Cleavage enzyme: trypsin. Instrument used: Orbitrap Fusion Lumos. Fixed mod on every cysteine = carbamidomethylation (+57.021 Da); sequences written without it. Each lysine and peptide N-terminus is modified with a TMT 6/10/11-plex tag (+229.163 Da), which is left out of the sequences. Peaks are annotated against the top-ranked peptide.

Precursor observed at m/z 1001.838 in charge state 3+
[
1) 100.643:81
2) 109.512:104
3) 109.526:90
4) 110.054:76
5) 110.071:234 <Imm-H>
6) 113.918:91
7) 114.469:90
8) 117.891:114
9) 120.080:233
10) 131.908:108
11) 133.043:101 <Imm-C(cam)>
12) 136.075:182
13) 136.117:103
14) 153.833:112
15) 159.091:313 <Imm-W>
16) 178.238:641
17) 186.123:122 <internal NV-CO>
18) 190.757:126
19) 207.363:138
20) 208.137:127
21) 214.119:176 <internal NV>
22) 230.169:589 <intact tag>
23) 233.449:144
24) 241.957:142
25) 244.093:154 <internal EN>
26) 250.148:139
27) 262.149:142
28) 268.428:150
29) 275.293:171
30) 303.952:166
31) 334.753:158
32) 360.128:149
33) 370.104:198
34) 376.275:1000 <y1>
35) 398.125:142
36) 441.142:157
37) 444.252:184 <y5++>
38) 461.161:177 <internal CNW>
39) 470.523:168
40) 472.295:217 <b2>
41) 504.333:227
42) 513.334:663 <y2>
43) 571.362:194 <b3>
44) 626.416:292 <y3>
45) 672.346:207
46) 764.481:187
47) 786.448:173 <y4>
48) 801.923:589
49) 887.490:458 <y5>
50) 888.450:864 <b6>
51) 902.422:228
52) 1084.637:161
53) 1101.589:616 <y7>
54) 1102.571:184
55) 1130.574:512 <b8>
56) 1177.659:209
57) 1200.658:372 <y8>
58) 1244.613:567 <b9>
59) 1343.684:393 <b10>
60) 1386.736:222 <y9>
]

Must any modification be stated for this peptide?
No.

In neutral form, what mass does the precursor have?
3002.492 Da; that is (m/z − 1.00728) times 3.

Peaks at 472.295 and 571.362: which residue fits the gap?
Gap: 99.067 | Match: valine (V) | Residue mass: 99.068

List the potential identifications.
LEVSDDLENVCNWVVDTCLHK
How sure: 99%

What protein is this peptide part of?
protein-serine/threonine phosphatase (PPM1B, A0ABI7XXW5), residues 262 to 282.

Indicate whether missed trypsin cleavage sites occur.
Zero.